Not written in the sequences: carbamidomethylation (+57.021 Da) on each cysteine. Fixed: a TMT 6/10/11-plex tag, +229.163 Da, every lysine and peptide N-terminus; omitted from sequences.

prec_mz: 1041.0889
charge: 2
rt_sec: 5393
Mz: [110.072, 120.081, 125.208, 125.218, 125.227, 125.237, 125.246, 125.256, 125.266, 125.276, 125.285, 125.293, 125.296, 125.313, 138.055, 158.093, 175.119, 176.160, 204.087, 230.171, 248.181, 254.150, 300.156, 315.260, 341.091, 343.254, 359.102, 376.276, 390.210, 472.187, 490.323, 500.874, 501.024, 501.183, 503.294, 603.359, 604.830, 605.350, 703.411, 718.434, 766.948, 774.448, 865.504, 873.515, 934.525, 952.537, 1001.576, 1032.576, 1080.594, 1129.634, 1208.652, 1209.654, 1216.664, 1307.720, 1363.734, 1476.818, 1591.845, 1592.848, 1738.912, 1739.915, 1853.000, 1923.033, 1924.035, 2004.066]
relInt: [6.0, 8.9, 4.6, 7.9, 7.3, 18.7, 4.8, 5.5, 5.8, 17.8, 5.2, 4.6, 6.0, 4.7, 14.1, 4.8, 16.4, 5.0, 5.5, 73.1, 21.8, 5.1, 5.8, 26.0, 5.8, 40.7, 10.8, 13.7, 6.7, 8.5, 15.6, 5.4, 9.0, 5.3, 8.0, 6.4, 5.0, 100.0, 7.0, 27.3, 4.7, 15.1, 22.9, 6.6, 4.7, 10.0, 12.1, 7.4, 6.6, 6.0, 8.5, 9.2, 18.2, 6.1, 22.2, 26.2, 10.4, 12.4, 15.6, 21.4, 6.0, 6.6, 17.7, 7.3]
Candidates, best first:
1) LFDIFSQQVATVIQSR 0.90
Modifications: only the fixed ones
Molecular formula: C92[13C]4H154N23[15N]O27
Calculated monoisotopic mass: 2080.1520 Da
Intensity explained: 68%
Cleavages seen: 13 of 15
Neutral mass: 2080.163 Da
Marked peaks:
imm F	120.08
y1-NH3	158.09
y1	175.12
cleaved tag	230.17
a1	315.26
b1	343.25
y3	390.21
b2	490.32
y4	503.29
b3	605.35
y6	703.41
b4	718.43
y7	774.45
b5	865.50
y8	873.52
b6-H2O	934.53
b6	952.54
y9	1001.58
prec-NH3++	1032.58
b7	1080.59
y10	1129.63
b8	1208.65
b8 M+1	1209.65
y11	1216.66
b9	1307.72
y12	1363.73
y13	1476.82
y14	1591.85
y14 M+1	1592.85
y15	1738.91
y15 M+1	1739.92

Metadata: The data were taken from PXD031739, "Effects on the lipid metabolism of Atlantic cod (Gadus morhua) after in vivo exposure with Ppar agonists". Source organism: Gadus morhua. Sample details: material: liver. Enzyme: trypsin. The instrument in this experiment was Q Exactive; ions were fragmented by HCD.